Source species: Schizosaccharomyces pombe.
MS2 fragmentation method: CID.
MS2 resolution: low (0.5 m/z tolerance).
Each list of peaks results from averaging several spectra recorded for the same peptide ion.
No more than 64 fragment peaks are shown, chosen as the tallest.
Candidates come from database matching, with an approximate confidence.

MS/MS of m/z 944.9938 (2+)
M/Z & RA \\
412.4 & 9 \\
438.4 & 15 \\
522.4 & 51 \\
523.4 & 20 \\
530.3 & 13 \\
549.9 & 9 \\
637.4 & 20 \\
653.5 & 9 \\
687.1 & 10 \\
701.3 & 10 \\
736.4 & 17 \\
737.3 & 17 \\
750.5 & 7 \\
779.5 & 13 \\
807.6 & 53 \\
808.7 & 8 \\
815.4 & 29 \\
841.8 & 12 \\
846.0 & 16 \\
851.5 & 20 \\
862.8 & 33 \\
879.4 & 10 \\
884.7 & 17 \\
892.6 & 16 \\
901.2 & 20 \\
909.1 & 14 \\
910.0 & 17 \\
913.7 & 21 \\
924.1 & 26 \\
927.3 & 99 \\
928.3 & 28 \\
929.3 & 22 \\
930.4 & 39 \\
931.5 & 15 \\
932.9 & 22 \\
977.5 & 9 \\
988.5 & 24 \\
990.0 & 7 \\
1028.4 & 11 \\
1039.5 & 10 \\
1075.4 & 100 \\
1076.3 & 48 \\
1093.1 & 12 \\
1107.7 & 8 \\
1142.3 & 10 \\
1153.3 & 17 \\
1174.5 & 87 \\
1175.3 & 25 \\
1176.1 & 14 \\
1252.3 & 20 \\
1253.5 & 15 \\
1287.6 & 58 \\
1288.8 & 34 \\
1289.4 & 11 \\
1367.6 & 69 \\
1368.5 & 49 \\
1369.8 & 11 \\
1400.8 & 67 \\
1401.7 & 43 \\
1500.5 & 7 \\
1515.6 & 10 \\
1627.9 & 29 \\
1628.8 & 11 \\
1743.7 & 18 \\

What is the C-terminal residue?
Lysine, i.e. K.

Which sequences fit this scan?
FQGGVILVSHDVDFLDK 99%

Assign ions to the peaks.
522.4	y4
523.4	y4 13C
637.4	y5
736.4	y6
750.5	y13^2
807.6	y15^2
851.5	y7
988.5	y8
1075.4	y9
1076.3	y9 13C
1174.5	y10
1175.3	y10 13C
1287.6	y11
1367.6	b13
1368.5	b13 13C
1400.8	y12
1401.7	y12 13C
1627.9	b15
1628.8	b15 13C

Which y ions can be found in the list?
y4, y5, y6, y7, y8, y9, y10, y11, y12, y13 and y15.